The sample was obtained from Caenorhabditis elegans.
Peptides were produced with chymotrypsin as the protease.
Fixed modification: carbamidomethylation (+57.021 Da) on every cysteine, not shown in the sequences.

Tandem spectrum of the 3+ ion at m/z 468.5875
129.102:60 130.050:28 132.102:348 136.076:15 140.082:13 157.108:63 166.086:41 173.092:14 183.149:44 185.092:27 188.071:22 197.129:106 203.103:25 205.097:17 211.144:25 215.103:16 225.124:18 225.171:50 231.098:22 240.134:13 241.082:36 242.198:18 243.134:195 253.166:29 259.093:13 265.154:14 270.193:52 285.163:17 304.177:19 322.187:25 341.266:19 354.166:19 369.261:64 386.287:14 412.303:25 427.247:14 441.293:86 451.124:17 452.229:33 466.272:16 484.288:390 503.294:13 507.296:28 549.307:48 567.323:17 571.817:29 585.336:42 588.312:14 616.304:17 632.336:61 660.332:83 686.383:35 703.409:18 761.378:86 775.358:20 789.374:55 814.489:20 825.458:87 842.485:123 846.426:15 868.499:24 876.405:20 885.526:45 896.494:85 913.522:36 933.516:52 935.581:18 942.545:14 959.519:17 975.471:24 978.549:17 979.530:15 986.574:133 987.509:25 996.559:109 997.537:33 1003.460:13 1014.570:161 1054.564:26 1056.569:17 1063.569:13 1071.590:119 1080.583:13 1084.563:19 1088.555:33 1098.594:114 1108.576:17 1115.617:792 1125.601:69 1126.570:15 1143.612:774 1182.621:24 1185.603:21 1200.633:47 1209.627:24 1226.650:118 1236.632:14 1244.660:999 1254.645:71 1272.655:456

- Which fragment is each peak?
  a11 (1244.660), a10 (1115.617), b10 (1143.612), b11 (1272.655), b4 (484.288), y1 (132.102), y2-H2O (243.134), b9 (1014.570), a9 (986.574), b7 (842.485), b9-H2O (996.559), b7-NH3 (825.458), b8-NH3 (896.494), b11-H2O (1254.645), b10-H2O (1125.601), b3 (369.261), b2 (270.193), a8 (885.526), b5 (585.336), EE-H2O internal (241.082), b8 (913.522), b6 (686.383), y8-NH3 2+ (452.229), b9-NH3 (997.537), b2-NH3 (253.166), TT-H2O internal (185.092), TT internal (203.103), TE internal (231.098), a7 (814.489), a3 (341.266), a2 (242.198), b5-H2O (567.323), VD internal (215.103), AT internal (173.092), EE internal (259.093)

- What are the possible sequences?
  RLVDTTRATEEL (very high, 99%)

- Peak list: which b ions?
  b2, b3, b4, b5, b6, b7, b8, b9, b10 and b11.

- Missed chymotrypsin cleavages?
  Missed cleavages: 1; C-terminal to L2.